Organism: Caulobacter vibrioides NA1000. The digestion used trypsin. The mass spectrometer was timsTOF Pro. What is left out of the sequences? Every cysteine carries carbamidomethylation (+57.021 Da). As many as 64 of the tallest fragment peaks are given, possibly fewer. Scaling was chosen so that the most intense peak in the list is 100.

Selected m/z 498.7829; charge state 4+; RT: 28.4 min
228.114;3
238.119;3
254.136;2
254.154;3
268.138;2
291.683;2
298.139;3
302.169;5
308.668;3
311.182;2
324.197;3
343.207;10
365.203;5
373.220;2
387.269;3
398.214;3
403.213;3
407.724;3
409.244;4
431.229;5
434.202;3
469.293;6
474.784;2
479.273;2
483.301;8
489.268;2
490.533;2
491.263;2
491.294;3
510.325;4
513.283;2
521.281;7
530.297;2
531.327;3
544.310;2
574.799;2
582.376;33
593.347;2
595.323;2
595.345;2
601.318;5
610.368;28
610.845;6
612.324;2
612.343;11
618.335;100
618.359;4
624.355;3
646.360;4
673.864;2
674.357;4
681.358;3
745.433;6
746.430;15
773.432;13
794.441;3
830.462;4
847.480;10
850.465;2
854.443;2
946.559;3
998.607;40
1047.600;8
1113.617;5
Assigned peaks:
mz,ion
302.169,int. TTV
311.182,int. RPG
343.207,b(3)+
365.203,y(6)-NH3++
398.214,int. SRPG
431.229,int. PGIY
479.273,b(5)-H2O+
521.281,y(4)+
582.376,a(6)+
593.347,b(6)-NH3+
601.318,y(5)-NH3+
610.368,b(6)+
618.335,y(5)+
745.433,a(7)+
746.430,y(6)+
773.432,b(7)+
830.462,y(7)-NH3+
847.480,y(7)+
946.559,y(8)+
1047.600,y(9)+
Call: VSRPGIYATTVTKPAQFR
Estimated probability: 99%
Could also be: n/a
Modifications: none
Bond coverage: 9 of 17
Taxon: Caulobacter vibrioides
Residues the ladder does not order: V1-R3, P4-I6, A8-T9, A15-R18